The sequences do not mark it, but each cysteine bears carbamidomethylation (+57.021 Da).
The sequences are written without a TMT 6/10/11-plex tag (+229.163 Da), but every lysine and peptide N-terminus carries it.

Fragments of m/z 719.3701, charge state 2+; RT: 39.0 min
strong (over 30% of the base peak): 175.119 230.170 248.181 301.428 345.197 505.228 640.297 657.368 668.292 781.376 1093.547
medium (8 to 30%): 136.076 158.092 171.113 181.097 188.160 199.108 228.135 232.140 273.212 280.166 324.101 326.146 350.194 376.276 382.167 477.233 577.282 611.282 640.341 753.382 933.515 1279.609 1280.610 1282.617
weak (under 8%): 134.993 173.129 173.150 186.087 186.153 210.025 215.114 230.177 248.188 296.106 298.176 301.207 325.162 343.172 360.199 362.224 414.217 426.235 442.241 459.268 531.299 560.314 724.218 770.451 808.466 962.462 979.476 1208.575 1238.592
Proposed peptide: DCYIPTVQGR (0.99)
Modifications: only the fixed ones | Chemical formula: C59[13C]4H101N16[15N]O19S | Intensity explained: 66% | Backbone bonds with an ion: 9 of 9 | From protein: BCLAF1 and THRAP3 family member 3 (Bclaf3, A2AG58) | Precursor neutral mass: 1436.726 Da | Residues whose order the peaks leave open: none
Fragment matches:
ion	m/z
whole tag	230.170
b3	668.292
b4	781.376
b2	505.228
y6	657.368
a3	640.297
y1	175.119
y9	1093.547
b1	345.197
y1-NH3	158.092
a2	477.233
Imm-Y	136.076
int. PT	199.108
a4	753.382
y6-NH3	640.341
int. PT-H2O	181.097
int. PTV-H2O	280.166
int. PT-CO	171.113
y8	933.515
int. CY	324.101
int. VQ	228.135
y2	232.140
int. CY-CO	296.106
b6	979.476
y3-NH3	343.172
y7	770.451
y4	459.268
y3	360.199
y4-NH3	442.241
int. PTVQ	426.235
y2-NH3	215.114
y5	560.314
int. PTV	298.176
int. QG	186.087

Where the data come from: Sample origin: Mus musculus. Experimental condition: run type: fraction series; material: hippocampus; time: 12 months of age; extract: RIPA-insoluble fraction (8 M urea, 2% SDS); tmt mix: wild type and N40K transgenic; fraction: 36. Peptides were generated by digestion with trypsin. MS instrument: Q Exactive HF | fragmentation: HCD.